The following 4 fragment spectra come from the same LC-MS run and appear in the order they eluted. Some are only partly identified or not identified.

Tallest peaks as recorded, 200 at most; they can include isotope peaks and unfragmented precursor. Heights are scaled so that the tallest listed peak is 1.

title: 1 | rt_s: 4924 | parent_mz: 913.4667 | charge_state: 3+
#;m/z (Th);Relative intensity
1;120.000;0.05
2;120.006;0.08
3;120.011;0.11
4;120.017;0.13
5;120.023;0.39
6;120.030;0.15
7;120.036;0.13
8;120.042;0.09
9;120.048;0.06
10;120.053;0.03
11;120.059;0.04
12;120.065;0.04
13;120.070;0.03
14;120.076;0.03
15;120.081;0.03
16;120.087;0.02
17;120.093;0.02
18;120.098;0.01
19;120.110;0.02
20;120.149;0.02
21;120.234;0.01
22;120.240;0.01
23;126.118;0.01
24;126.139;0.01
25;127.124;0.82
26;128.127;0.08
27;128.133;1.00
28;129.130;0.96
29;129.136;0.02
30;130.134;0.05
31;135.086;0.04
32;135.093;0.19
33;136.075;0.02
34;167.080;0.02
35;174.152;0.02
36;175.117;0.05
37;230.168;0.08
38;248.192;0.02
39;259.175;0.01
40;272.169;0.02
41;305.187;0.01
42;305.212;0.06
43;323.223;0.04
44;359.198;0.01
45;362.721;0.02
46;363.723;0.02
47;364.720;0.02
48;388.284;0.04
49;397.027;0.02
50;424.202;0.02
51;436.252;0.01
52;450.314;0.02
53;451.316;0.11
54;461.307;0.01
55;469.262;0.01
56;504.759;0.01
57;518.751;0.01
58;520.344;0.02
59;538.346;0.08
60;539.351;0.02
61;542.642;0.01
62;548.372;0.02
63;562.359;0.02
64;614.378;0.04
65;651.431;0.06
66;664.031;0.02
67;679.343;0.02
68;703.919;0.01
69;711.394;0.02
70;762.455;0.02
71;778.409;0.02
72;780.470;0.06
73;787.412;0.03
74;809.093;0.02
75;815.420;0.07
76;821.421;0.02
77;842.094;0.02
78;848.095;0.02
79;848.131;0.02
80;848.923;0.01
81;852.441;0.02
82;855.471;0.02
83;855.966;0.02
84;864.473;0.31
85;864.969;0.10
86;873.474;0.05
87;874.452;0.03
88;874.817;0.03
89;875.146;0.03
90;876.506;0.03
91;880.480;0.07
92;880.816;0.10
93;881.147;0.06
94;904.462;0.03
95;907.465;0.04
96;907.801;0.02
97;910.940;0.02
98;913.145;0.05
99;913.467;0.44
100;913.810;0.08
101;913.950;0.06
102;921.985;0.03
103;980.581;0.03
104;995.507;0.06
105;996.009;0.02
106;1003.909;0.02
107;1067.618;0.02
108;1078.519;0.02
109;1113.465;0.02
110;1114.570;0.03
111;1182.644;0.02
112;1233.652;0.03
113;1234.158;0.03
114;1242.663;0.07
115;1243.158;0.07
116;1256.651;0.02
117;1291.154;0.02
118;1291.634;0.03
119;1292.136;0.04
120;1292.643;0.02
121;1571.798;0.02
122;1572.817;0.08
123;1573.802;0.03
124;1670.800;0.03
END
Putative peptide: (+304.21)-RTPS(+79.97)LSSLN(+0.98)SQDSSIEISK(+304.21), probability 35%; (+304.21)-RTPS(+79.97)LSSLNSQDSSIEISK(+304.21) with an M+1 precursor, probability 20%; (+304.21)-RTPS(+79.97)LSSLNSQ(+0.98)DSSIEISK(+304.21), probability 15%; (+304.21)-RTPSLSSLNS(+79.97)QDSSIEISK(+304.21) with an M+1 precursor, probability 5%; anything else, probability 25%
Fragment assignments, taking the likeliest candidate: 451.316 -> y1, 538.346 -> y2, 651.431 -> y3, 780.470 -> y4, 980.581 -> y6, 1067.618 -> y7, 1182.644 -> y8, 461.307 -> b1, 562.359 -> b2, 762.455 -> y4-H2O, 364.720 -> b4-H3PO4 2+, 504.759 -> b6-H2O 2+, 787.412 -> b12-H3PO4 2+, 995.507 -> b16-H3PO4 2+, 907.465 -> precursor-H2O 3+, 913.467 -> precursor 3+, 305.212 -> intact tag, 126.118 -> tag reporter, 127.124 -> tag reporter, 128.127 -> tag reporter, 128.133 -> tag reporter, 129.130 -> tag reporter, 129.136 -> tag reporter, 130.134 -> tag reporter, 539.351 -> y2 isotope, 907.801 -> precursor-H2O 3+ isotope, 996.009 -> b16-H3PO4 2+ isotope

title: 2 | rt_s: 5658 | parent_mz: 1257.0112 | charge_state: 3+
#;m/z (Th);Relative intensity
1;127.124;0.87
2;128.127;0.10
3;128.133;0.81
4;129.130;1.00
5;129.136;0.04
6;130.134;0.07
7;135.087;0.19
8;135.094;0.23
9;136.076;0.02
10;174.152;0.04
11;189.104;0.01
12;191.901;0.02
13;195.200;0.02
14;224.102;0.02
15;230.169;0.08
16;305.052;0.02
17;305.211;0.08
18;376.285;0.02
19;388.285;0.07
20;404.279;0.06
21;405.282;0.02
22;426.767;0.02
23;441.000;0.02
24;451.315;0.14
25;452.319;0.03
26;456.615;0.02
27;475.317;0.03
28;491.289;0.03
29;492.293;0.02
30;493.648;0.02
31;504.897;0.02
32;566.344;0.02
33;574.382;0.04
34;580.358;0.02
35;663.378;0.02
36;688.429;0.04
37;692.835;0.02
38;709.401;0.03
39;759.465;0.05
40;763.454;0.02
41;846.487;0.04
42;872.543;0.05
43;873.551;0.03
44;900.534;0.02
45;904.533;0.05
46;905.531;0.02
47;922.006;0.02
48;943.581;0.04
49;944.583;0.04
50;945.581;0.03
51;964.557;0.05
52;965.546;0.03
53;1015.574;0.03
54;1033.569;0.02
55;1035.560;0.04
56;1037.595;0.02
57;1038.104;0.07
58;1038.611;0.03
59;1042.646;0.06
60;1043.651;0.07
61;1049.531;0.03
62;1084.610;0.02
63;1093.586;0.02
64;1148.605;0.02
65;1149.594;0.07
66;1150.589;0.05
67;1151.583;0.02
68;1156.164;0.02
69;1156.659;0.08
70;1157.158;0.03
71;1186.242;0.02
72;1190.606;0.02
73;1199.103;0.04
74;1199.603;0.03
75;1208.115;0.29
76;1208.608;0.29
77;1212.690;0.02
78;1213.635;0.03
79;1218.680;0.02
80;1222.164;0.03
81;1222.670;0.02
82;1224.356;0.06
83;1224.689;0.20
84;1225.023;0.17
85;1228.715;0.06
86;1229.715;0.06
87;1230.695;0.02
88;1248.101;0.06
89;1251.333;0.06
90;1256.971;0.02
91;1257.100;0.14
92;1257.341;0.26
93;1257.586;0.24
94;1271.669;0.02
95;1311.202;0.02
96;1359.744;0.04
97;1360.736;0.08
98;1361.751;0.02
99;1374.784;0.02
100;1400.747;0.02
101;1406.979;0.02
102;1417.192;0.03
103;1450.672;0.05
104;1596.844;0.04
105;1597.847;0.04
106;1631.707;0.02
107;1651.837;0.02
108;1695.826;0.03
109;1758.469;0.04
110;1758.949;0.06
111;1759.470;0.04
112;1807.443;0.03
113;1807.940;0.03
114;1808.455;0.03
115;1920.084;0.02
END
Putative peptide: (+304.21)-VAVNALAVGEPGTASK(+304.21)PAS(+79.97)PIGGPTQEEK(+304.21) with an M+1 precursor, probability 98%
Fragment assignments: 451.315 -> y1, 580.358 -> y2, 709.401 -> y3, 1035.560 -> y6, 1149.594 -> y8, 1359.744 -> y10, 1597.847 -> y26 2+, 404.279 -> b1, 475.317 -> b2, 574.382 -> b3, 688.429 -> b4, 759.465 -> b5, 872.543 -> b6, 943.581 -> b7, 1042.646 -> b8, 1228.715 -> b10, 1037.595 -> b16 2+, 1596.844 -> y13-H3PO4, 1213.635 -> y18-NH3 2+, 1156.164 -> b19-H3PO4 2+, 376.285 -> a1, 305.211 -> intact tag, 127.124 -> tag reporter, 128.127 -> tag reporter, 128.133 -> tag reporter, 129.130 -> tag reporter, 129.136 -> tag reporter, 130.134 -> tag reporter, 405.282 -> b1 isotope, 452.319 -> y1 isotope, 873.551 -> b6 isotope, 944.583 -> b7 isotope, 945.581 -> b7 2nd isotope, 1038.104 -> b16 2+ isotope, 1038.611 -> b16 2+ 2nd isotope, 1043.651 -> b8 isotope, 1150.589 -> y8 isotope, 1151.583 -> y8 2nd isotope, 1156.659 -> b19-H3PO4 2+ isotope, 1157.158 -> b19-H3PO4 2+ 2nd isotope, 1229.715 -> b10 isotope, 1360.736 -> y10 isotope, 1361.751 -> y10 2nd isotope

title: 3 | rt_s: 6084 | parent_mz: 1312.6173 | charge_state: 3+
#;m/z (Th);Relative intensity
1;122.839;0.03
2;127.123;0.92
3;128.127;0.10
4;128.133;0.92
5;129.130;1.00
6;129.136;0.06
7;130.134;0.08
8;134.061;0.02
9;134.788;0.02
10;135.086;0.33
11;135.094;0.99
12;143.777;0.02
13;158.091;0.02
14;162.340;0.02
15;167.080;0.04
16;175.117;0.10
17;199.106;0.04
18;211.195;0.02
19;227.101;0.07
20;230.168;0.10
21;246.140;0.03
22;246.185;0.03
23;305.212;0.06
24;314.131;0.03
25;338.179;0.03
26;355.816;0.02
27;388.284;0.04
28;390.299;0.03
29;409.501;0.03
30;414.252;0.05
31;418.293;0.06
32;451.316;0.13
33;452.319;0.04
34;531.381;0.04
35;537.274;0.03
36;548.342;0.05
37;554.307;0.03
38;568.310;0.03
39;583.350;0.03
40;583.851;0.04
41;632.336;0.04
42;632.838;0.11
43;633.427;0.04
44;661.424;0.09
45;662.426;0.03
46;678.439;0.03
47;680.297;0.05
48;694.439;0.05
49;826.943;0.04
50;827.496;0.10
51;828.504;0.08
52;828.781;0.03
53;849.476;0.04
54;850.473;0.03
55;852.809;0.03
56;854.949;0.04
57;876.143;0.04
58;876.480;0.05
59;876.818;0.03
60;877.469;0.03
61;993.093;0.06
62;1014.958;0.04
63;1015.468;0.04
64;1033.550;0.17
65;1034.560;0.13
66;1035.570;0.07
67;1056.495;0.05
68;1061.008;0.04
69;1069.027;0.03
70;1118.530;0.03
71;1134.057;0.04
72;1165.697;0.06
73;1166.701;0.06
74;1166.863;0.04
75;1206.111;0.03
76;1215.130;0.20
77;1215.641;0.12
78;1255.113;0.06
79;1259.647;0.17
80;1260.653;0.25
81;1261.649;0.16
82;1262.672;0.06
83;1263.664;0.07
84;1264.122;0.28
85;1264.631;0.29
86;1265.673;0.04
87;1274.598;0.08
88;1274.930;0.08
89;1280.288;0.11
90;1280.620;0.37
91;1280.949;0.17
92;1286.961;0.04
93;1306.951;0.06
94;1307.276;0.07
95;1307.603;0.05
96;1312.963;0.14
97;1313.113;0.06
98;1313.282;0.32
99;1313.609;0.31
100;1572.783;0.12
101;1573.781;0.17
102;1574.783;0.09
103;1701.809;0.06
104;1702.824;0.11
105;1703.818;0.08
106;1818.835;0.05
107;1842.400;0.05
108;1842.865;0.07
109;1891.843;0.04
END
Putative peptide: (+304.21)-SRIPS(+79.97)PLQPEMQ(+0.98)GTPDDEPSEPEPSPSTLIYR, probability 60%; (+304.21)-SRIPS(+79.97)PLQPEMQGTPDDEPSEPEPSPSTLIYR with an M+1 precursor, probability 30%
Either deamidation, or the instrument picked a heavier isotope.
Fragment assignments, taking the likeliest candidate: 175.117 -> y1, 338.179 -> y2, 849.476 -> y7, 1033.550 -> y9, 1259.647 -> y11, 1572.783 -> y14, 1701.809 -> y15, 1014.958 -> y18 2+, 548.342 -> b2, 661.424 -> b3, 568.310 -> b7 2+, 1263.664 -> b8, 632.336 -> b8 2+, 158.091 -> y1-NH3, 1056.495 -> y19-H2O 2+, 827.496 -> b5-H3PO4, 414.252 -> b5-H3PO4 2+, 1165.697 -> b8-H3PO4, 583.350 -> b8-H3PO4 2+, 854.949 -> b13-H3PO4 2+, 1069.027 -> b17-H3PO4 2+, 633.427 -> a3, 1306.951 -> precursor-NH3 3+, 314.131 -> internal TPD, 305.212 -> intact tag, 127.123 -> tag reporter, 128.127 -> tag reporter, 128.133 -> tag reporter, 129.130 -> tag reporter, 129.136 -> tag reporter, 130.134 -> tag reporter, 583.851 -> b8-H3PO4 2+ isotope, 662.426 -> b3 isotope, 828.504 -> b5-H3PO4 isotope, 850.473 -> y7 isotope, 1015.468 -> y18 2+ isotope, 1034.560 -> y9 isotope, 1035.570 -> y9 2nd isotope, 1166.701 -> b8-H3PO4 isotope, 1260.653 -> y11 isotope, 1261.649 -> y11 2nd isotope, 1307.276 -> precursor-NH3 3+ isotope, 1307.603 -> precursor-NH3 3+ 2nd isotope, 1573.781 -> y14 isotope, 1574.783 -> y14 2nd isotope, 1702.824 -> y15 isotope, 1703.818 -> y15 2nd isotope

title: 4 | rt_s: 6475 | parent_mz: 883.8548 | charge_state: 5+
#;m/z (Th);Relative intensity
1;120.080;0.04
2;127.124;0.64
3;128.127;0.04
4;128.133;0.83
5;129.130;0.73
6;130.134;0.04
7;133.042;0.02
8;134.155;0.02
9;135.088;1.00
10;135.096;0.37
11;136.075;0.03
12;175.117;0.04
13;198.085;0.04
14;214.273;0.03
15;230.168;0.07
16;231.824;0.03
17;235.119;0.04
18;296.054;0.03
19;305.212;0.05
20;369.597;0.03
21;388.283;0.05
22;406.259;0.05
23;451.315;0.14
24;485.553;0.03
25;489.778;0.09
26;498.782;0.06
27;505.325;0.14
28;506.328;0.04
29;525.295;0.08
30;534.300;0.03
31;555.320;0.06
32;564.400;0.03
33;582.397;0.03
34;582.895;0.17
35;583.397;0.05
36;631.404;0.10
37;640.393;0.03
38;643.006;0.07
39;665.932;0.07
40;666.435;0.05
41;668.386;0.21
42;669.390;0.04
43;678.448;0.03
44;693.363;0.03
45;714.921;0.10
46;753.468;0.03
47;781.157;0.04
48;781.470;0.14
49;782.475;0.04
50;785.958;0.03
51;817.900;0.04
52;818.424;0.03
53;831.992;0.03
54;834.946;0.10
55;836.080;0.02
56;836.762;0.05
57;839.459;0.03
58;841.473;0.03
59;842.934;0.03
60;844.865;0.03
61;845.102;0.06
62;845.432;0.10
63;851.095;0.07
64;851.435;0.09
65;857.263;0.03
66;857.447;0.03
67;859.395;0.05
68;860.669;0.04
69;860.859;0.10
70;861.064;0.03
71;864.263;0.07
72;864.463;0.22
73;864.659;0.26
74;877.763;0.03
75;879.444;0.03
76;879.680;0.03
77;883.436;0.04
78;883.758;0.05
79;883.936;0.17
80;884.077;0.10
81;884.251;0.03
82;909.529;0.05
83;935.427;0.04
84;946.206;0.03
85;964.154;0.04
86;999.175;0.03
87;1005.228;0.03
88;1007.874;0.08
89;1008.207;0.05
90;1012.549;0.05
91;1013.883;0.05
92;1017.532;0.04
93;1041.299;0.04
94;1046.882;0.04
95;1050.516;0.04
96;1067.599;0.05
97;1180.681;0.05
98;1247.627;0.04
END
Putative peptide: (+304.21)-TVYLQSALSS(+79.97)STSAEK(+304.21)FPS(+79.97)PHPS(+79.97)PAK(+304.21)LK(+304.21), probability 15%; (+304.21)-TVYLQSALSSS(+79.97)TSAEK(+304.21)FPS(+79.97)PHPS(+79.97)PAK(+304.21)LK(+304.21), probability 15%; (+304.21)-TVYLQSALSSSTS(+79.97)AEK(+304.21)FPS(+79.97)PHPS(+79.97)PAK(+304.21)LK(+304.21), probability 15%; (+304.21)-TVYLQSALS(+79.97)SSTSAEK(+304.21)FPS(+79.97)PHPS(+79.97)PAK(+304.21)LK(+304.21), probability 10%; anything else, probability 45%
The site of the modification is ambiguous.
Fragment assignments, taking the likeliest candidate: 451.315 -> y1, 564.400 -> y2, 582.895 -> y5 2+, 714.921 -> y7 2+, 643.006 -> y11 3+, 406.259 -> b1, 505.325 -> b2, 668.386 -> b3, 781.470 -> b4, 909.529 -> b5, 1067.599 -> b7, 1180.681 -> b8, 665.932 -> y7-H3PO4 2+, 640.393 -> a3, 864.263 -> precursor-H3PO4 5+, 120.080 -> Imm-F, 136.075 -> Imm-Y, 305.212 -> intact tag, 127.124 -> tag reporter, 128.127 -> tag reporter, 128.133 -> tag reporter, 129.130 -> tag reporter, 130.134 -> tag reporter, 134.155 -> tag reporter, 506.328 -> b2 isotope, 583.397 -> y5 2+ isotope, 666.435 -> y7-H3PO4 2+ isotope, 669.390 -> b3 isotope, 782.475 -> b4 isotope, 864.463 -> precursor-H3PO4 5+ isotope, 864.659 -> precursor-H3PO4 5+ 2nd isotope

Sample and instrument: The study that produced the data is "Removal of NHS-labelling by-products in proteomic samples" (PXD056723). The study covers Homo sapiens and Bos taurus. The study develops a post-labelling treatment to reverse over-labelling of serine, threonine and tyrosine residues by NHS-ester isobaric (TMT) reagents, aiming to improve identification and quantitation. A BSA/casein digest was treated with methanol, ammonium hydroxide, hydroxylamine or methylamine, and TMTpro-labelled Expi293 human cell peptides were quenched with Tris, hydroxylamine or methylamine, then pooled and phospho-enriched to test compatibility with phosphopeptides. Conditions of this sample: strain: Expi293; material: cell line tryptic peptides; treatment: pooled quench conditions; extract: phosphopeptide enriched (Zr IMAC); pooled channels: Tris, hydroxylamine, methylamine quench. The protease here was trypsin. MS2 spectra: HCD, acquired on Orbitrap Ascend.